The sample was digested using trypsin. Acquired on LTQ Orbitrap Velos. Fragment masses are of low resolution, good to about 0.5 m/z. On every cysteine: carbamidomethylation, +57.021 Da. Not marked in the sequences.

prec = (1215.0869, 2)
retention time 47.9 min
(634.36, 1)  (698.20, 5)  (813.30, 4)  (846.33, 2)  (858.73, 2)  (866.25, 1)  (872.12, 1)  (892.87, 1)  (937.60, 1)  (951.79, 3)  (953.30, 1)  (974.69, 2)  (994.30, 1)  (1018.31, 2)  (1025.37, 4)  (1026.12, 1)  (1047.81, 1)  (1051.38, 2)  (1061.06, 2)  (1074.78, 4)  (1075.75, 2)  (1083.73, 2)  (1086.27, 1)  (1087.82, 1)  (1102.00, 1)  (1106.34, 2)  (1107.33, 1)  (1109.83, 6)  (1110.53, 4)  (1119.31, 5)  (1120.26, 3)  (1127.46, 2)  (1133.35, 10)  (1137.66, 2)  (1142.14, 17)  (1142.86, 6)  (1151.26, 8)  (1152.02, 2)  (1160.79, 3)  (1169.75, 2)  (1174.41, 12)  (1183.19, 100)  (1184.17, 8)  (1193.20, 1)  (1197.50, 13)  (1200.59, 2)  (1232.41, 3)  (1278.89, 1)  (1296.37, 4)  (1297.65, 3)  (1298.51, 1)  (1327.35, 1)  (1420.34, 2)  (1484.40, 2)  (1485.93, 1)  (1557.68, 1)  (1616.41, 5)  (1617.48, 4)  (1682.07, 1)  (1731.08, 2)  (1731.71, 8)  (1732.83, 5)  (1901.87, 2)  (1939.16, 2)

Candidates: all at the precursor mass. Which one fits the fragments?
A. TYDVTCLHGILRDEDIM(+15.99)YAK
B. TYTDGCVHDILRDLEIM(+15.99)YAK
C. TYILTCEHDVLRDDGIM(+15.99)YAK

Best fit: C

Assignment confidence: 99%
Fragment assignments:
y6 698.20
y7 813.30
b9 1133.35
b19++ 1142.14
y10 1197.50
b10 1232.41
b14 1731.71
b14 M+1 1732.83
b16 1901.87